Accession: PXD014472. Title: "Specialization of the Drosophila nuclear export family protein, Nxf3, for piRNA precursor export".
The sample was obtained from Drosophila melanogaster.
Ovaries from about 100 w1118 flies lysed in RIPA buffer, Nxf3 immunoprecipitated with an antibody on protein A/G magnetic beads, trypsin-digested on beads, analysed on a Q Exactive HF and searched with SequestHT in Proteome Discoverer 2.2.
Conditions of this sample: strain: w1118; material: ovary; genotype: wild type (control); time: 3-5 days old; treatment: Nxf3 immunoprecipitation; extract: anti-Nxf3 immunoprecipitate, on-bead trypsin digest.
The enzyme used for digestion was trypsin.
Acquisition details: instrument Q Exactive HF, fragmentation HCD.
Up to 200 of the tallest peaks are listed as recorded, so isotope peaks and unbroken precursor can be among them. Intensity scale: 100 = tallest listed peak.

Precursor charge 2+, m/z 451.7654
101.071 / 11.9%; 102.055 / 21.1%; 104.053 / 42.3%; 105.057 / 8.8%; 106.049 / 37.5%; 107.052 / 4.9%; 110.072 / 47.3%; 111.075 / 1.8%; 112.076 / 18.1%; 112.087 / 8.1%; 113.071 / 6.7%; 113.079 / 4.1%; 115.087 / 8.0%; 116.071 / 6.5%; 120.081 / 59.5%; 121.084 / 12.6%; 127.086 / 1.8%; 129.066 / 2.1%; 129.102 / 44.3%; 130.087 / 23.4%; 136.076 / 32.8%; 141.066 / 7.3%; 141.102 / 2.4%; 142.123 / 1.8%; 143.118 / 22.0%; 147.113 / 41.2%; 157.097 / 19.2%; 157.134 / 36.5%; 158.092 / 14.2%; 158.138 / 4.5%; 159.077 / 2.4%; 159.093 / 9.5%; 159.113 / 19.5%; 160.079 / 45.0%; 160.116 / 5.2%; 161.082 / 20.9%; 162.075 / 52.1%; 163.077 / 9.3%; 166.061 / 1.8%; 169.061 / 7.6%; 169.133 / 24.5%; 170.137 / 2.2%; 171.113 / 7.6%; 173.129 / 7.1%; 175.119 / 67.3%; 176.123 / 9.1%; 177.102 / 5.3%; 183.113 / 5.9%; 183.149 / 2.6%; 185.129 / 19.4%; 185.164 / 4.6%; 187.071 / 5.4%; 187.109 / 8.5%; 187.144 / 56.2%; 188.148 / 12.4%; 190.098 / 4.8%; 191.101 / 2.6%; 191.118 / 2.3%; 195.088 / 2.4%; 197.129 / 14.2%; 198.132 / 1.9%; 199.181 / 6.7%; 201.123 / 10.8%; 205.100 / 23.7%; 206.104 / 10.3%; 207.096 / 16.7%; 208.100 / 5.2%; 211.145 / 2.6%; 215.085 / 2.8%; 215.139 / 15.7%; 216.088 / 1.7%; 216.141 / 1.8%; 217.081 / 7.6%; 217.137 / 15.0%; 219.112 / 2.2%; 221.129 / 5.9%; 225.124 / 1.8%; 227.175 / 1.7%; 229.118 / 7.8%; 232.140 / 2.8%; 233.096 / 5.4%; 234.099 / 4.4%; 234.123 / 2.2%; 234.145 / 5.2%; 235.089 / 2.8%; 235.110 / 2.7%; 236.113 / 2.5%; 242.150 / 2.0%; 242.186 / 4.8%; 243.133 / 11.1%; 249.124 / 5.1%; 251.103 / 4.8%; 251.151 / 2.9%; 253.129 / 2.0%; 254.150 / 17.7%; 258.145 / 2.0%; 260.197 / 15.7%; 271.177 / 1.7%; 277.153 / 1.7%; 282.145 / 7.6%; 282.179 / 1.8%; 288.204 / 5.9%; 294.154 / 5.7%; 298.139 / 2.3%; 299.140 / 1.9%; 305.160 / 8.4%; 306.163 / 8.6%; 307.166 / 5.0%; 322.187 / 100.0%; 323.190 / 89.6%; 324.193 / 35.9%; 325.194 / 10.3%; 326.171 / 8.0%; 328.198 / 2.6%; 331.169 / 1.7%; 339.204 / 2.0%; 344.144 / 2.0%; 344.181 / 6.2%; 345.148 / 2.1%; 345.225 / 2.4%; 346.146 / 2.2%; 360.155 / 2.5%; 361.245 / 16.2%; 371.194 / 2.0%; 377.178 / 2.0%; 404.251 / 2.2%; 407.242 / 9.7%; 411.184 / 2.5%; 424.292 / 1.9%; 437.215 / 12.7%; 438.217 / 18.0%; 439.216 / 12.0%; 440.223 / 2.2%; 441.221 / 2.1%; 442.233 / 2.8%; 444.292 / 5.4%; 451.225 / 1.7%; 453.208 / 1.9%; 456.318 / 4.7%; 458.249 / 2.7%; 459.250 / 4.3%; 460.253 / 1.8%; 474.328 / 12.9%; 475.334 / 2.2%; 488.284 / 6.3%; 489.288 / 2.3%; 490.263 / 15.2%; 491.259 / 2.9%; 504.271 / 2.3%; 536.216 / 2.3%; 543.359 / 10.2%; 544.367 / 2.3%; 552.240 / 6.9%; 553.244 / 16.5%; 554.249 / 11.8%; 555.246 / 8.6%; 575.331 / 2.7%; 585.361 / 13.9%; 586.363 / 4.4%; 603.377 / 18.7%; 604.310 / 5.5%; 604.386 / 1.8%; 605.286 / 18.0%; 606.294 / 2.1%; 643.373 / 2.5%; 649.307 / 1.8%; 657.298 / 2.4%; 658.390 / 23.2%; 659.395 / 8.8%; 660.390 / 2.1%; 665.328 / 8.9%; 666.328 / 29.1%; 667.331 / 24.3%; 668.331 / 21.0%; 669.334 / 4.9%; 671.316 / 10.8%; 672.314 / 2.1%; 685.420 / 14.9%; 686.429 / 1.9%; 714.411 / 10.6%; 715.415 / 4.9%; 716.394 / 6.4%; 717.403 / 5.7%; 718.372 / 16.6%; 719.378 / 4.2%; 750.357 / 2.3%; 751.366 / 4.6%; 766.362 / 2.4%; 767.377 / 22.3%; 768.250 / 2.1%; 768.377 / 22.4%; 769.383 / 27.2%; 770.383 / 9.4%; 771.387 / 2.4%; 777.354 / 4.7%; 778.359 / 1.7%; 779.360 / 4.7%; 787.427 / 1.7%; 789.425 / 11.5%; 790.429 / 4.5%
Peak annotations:
m/z 175.12: y(1)
m/z 288.20: y(2)
m/z 345.23: y(3)
m/z 444.29: y(4)
m/z 543.36: y(5)
m/z 658.39: y(6)
m/z 789.43: y(7)
m/z 360.16: b(3)
m/z 158.09: y(1)-NH3
m/z 271.18: y(2)-NH3
m/z 328.20: y(3)-NH3
m/z 217.14: a(2)
m/z 104.05: Imm-M
m/z 112.09: Imm-R-NH3
m/z 105.06: Imm-M isotope
m/z 176.12: y(1) isotope
m/z 544.37: y(5) isotope
m/z 659.40: y(6) isotope
m/z 790.43: y(7) isotope
Possible identities:
1. IMDVVGIR	probable
2. EGIELTLK	unlikely
The fragments do not clearly separate these candidates.
Monoisotopic mass: 901.5055 Da
Error: +11.9 ppm
Matched intensity: 11%
Bonds covered: 7 of 7
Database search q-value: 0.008
Protein's organism: Drosophila melanogaster
Residues the ladder does not order: none